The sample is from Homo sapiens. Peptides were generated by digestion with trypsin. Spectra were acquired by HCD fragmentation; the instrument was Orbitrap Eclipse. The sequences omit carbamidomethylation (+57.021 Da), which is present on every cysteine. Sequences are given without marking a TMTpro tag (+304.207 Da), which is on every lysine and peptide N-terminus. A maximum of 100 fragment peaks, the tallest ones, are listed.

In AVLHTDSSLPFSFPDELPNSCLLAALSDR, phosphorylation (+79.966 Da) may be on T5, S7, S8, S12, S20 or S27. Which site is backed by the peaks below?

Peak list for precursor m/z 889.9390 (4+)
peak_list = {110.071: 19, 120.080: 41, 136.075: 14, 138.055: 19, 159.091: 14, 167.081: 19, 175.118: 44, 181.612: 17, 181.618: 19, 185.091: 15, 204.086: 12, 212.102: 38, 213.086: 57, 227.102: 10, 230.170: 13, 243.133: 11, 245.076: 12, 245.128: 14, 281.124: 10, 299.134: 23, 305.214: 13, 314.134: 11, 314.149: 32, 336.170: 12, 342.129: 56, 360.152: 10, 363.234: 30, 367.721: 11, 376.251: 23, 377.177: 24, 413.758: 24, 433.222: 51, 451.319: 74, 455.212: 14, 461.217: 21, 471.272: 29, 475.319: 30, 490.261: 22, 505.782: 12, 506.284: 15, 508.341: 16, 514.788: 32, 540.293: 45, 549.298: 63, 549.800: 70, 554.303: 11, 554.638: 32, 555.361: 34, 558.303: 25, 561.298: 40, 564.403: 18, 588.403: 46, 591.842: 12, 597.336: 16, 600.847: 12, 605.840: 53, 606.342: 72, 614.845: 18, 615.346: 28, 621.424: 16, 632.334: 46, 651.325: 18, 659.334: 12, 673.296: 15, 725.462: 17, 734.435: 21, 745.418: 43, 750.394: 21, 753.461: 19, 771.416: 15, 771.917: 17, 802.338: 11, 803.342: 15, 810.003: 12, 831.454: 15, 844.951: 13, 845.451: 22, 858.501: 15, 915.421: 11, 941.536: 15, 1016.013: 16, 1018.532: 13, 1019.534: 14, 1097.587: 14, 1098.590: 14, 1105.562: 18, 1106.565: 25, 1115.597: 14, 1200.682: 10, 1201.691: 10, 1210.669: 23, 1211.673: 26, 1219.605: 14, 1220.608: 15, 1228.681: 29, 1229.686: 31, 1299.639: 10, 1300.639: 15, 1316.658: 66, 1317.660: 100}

AVLHTDSSLPFS[Phospho]FPDELPNSCLLAALSDR, with S12 as the site. A fit to b8(2+) at 558.303, b9(2+) at 614.845 and b9 at 1228.681 is obtained with S12 and not with S8. Localization to S12 is in line with b7(2+) at 514.788, b8(2+) at 558.303 and b9 at 1228.681; localization to S7 is not. Localization to S12 is in line with b6(2+) at 471.272, b7(2+) at 514.788 and b9 at 1228.681; localization to T5 is not.

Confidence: 0.98
Assigned peaks:
  110.071 immonium H
  120.080 immonium F
  175.118 y1
  281.124 int(PNS-H2O)
  299.134 int(PNS)
  305.214 tag ion
  342.129 int(PDE)
  360.152 y3-NH3
  363.234 b4(2+)
  376.251 b1
  377.177 y3
  413.758 b5(2+)
  455.212 int(PDEL)
  471.272 b6(2+)
  475.319 b2
  490.261 y4
  505.782 b7-H2O(2+)
  506.284 b7-H2O(2+) isotope
  514.788 b7(2+)
  549.298 b8-H2O(2+)
  549.800 b8-H2O(2+) isotope
  558.303 b8(2+)
  561.298 y5
  588.403 b3
  605.840 b9-H2O(2+)
  606.342 b9-H2O(2+) isotope
  614.845 b9(2+)
  632.334 y6
  725.462 b4
  745.418 y7
  771.416 b12-H3PO4(2+)
  771.917 b12-H3PO4(2+) isotope
  844.951 b13-H3PO4(2+)
  845.451 b13-H3PO4(2+) isotope
  858.501 y8
  941.536 b6
  1018.532 y9
  1019.534 y9 isotope
  1097.587 b8-H2O
  1098.590 b8-H2O isotope
  1105.562 y10
  1115.597 b8
  1200.682 a9
  1201.691 a9 isotope
  1210.669 b9-H2O
  1211.673 b9-H2O isotope
  1219.605 y11
  1220.608 y11 isotope
  1228.681 b9
  1229.686 b9 isotope
  1299.639 y12-NH3
  1300.639 y12-NH3 isotope
  1316.658 y12
  1317.660 y12 isotope